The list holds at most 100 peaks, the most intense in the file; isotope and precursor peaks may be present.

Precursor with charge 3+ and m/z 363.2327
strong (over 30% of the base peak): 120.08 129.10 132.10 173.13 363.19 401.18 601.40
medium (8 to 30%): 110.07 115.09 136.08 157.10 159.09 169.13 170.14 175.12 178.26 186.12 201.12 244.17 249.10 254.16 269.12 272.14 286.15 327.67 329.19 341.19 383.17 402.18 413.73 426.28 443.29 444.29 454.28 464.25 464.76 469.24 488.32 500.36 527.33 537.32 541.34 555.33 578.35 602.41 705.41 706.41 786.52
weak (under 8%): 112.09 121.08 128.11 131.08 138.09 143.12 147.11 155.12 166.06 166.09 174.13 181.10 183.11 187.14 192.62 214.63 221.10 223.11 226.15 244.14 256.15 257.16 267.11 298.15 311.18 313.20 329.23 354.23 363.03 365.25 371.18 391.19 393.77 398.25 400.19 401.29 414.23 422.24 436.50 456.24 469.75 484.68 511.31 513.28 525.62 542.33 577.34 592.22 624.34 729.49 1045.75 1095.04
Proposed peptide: TVTGKTVRLL (prob. 99%)
PTMs: none
Elemental formula: C48H90N14O14
Monoisotopic mass: 1086.6761 Da
Intensity explained: 22%
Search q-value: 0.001
From protein: DNA replication licensing factor MCM4 (MCM4, P33991)
Residues: 854-863
Neutral mass: 1086.676 Da
Order not fixed by the main ion series: T1-V2, R8-L9
Annotation:
132.10 y1
401.29 y3
500.36 y4
601.40 y5
729.49 y6
365.25 y6(2+)
786.52 y7
393.77 y7(2+)
444.29 y8(2+)
201.12 b2
183.11 b2-18
173.13 a2
112.09 immonium R-17
174.13 a2 iso1
602.41 y5 iso1

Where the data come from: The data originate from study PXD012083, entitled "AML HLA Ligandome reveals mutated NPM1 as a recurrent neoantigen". Organism of origin: Homo sapiens. Experimental condition: clinical group: acute myeloid leukemia; extract: HLA-bound peptides (immunoprecipitation). The analysis was done without digesting the sample with a protease. Acquired with HCD fragmentation.